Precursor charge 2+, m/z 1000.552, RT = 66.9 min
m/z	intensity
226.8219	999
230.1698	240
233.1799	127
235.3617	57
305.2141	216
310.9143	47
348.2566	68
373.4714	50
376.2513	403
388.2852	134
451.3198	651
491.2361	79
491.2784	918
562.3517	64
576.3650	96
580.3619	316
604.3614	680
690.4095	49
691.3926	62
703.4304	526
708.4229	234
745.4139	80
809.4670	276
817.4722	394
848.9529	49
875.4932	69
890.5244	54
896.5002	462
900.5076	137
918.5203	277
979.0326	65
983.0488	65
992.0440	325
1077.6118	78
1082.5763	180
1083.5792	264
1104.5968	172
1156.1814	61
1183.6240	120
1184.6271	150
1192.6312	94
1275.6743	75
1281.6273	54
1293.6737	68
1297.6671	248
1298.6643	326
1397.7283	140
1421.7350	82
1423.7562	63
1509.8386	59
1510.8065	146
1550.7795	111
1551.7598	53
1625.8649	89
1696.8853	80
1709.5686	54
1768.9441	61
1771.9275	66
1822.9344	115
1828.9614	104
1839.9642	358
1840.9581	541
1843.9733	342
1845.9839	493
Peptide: (tmtpro)-ADLVNTWSTQEK(tmtpro)
Probability: 99%
Also possible: none in contention
Mods: a TMTpro tag on the N-terminus and a TMTpro tag on K12 | Formula: C76[13C]14H144N18[15N]4O28 | Calculated mass: 1999.0872 Da | Share of listed intensity explained: 56% | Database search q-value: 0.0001 | Protein: Outer membrane protein beta-barrel domain-containing protein (Bd1475, Q6MMZ4) | Location: 204-215 | Protein's organism: Bdellovibrio bacteriovorus | Residues whose order the peaks leave open: none
Peak annotations: {"whole tag": 305.2141, "a_1": 348.2566, "b_1": 376.2513, "y_1": 451.3198, "b_2": 491.2784, "y_2-H2O": 562.3517, "a_3": 576.3650, "y_2": 580.3619, "b_3": 604.3614, "y_3-H2O": 690.4095, "y_3-NH3": 691.3926, "b_4": 703.4304, "y_3": 708.4229, "y_4": 809.4670, "b_5": 817.4722, "a_6": 890.5244, "y_5": 896.5002, "b_6-H2O": 900.5076, "b_6": 918.5203, "precursor-NH3²⁺": 992.0440, "y_6": 1082.5763, "b_7": 1104.5968, "y_7": 1183.6240, "y_7 iso1": 1184.6271, "y_8": 1297.6671, "y_8 iso1": 1298.6643}

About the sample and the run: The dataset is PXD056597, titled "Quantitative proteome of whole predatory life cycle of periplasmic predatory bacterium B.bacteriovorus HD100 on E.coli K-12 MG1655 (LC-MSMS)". Sample source (organism): Bdellovibrio bacteriovorus HD100. The sample: strain: HD100 and K-12 MG1655; material: cell pellet; genotype: wild type; medium: Ca/HEPES buffer. The proteins were cleaved with trypsin. Acquired on Orbitrap Fusion Lumos.